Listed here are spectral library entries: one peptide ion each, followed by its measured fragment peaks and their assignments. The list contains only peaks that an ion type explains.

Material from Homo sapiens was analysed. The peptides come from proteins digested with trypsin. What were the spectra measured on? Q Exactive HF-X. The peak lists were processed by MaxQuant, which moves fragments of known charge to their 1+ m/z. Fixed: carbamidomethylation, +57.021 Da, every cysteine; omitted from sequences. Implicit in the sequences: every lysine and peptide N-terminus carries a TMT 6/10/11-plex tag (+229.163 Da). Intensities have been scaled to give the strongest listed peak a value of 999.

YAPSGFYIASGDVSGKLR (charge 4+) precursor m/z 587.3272
120.081 674 F immonium
136.076 999 Y immonium
175.119 380 y1
230.171 675 whole tag
288.204 116 y2
393.234 159 b1
464.271 322 b2
705.378 345 b5
824.453 170 a6
852.447 296 b6
888.584 351 y6
1015.511 95 b7
1147.665 345 y9
1218.702 624 y10
1331.784 206 y11
Estimated probability: 0.99

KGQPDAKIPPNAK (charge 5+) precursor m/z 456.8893
230.171 861 whole tag
376.277 385 y1
447.314 144 y2
561.357 105 y3
641.383 136 y4-NH3
658.410 184 y4
738.436 68 y5-NH3
744.515 76 a3
755.462 136 y5
772.510 246 b3
984.590 212 b5
1384.891 479 a7
1412.886 999 b7
1497.974 431 a8
1525.970 250 b8
Estimated probability: 0.99

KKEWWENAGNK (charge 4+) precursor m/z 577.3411
102.055 56 E immonium
159.092 238 W immonium
230.171 999 whole tag
376.277 456 y1
490.320 164 y2
547.342 373 y3
618.377 110 y4
732.422 111 y5
1045.735 138 a3
1073.731 487 b3
1231.816 401 a4
1259.812 311 b4
1417.894 625 a5
1445.890 319 b5
1546.939 204 a6
1574.933 541 b6
1660.980 57 a7
1688.977 447 b7
Estimated probability: 0.99

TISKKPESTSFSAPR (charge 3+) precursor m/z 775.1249
112.087 21 R-NH3 immonium
175.119 63 y1
230.171 176 whole tag
255.146 71 y2-NH3
272.173 39 y2
331.219 39 b1
852.424 39 y8
1078.520 92 y10
1217.857 37 a5
1245.853 67 b5
1435.776 24 y11
1471.949 19 b7
1866.139 30 a11
1880.069 47 y13
1894.126 32 b11
1953.170 26 a12
1963.152 48 b12-H2O
1981.163 79 b12
1993.155 27 y14
2024.204 24 a13
2034.187 20 b13-H2O
2052.202 47 b13
2323.366 999 parent
Estimated probability: 0.99